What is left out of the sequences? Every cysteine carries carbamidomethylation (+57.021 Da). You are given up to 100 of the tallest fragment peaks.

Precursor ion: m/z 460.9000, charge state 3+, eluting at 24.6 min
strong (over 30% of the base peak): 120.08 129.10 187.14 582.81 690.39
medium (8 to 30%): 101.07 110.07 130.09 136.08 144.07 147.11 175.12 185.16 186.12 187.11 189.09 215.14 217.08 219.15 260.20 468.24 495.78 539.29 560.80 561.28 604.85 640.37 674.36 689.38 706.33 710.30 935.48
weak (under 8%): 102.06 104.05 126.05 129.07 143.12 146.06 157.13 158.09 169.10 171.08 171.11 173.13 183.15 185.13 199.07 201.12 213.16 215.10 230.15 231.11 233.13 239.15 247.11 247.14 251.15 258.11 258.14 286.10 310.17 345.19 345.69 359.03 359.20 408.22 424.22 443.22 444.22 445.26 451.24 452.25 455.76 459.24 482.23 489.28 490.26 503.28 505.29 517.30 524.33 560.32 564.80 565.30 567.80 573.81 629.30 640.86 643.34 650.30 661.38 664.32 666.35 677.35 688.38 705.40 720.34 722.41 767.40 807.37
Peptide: DTSSTYNAPLRR - fairly high, 90%
Elemental formula: C57H93N19O21; Precursor error: -0.8 ppm; Intensity explained: 20%; Order taken from the database: D1-T2, Y6-R11
Ion assignments:
136.08 → Y immonium
158.09 → y1-NH3
175.12 → y1
189.09 → a2
199.07 → b2-H2O
217.08 → b2
286.10 → b3-H2O
445.26 → y7^2
495.78 → y8^2
524.33 → y4-NH3
539.29 → y9^2
573.81 → y10-H2O^2
582.81 → y10^2

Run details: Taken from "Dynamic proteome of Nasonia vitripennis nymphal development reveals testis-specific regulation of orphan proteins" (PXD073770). The sample analysed here came from Nasonia vitripennis. Proteins were digested with trypsin. Data were collected on Q Exactive HF.